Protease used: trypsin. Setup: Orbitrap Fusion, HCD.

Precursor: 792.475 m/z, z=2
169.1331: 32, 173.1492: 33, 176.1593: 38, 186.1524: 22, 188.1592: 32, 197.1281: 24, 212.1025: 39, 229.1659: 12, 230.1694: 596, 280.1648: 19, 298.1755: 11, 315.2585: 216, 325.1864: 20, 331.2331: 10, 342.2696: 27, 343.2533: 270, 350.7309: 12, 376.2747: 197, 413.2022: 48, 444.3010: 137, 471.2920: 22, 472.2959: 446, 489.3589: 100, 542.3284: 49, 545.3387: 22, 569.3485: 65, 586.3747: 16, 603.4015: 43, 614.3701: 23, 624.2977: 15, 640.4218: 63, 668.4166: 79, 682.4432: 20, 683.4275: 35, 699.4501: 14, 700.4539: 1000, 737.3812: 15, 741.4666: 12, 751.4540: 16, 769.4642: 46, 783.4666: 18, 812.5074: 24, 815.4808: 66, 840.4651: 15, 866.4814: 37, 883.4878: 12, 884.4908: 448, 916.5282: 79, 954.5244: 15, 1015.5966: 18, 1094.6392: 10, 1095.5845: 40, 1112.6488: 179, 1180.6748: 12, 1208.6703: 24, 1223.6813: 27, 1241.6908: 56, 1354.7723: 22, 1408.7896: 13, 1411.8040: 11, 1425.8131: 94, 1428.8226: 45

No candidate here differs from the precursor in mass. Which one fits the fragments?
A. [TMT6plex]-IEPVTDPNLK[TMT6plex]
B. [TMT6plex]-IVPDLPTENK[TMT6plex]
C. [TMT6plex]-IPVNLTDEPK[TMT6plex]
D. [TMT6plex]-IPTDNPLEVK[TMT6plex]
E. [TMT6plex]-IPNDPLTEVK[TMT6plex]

A

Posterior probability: 0.99
Peaks accounted for: {"int PV-CO": 169.1331, "int PV": 197.1281, "int PN": 212.1025, "intact tag": 230.1694, "int PVT-H2O": 280.1648, "int PVT": 298.1755, "a1": 315.2585, "int PNL": 325.1864, "b1": 343.2533, "y1": 376.2747, "int PVTD": 413.2022, "a2": 444.3010, "b2": 472.2959, "y2": 489.3589, "b3": 569.3485, "y3-NH3": 586.3747, "y3": 603.4015, "int PVTDPN": 624.2977, "a4": 640.4218, "b4": 668.4166, "y4-H2O": 682.4432, "y4-NH3": 683.4275, "y4": 700.4539, "a5": 741.4666, "b5-H2O": 751.4540, "b5": 769.4642, "p-H2O++": 783.4666, "y5": 815.4808, "b6-H2O": 866.4814, "b6": 884.4908, "y6": 916.5282, "y7": 1015.5966, "y8-H2O": 1094.6392, "b8": 1095.5845, "y8": 1112.6488, "a9": 1180.6748, "b9": 1208.6703, "y9-H2O": 1223.6813, "y9": 1241.6908}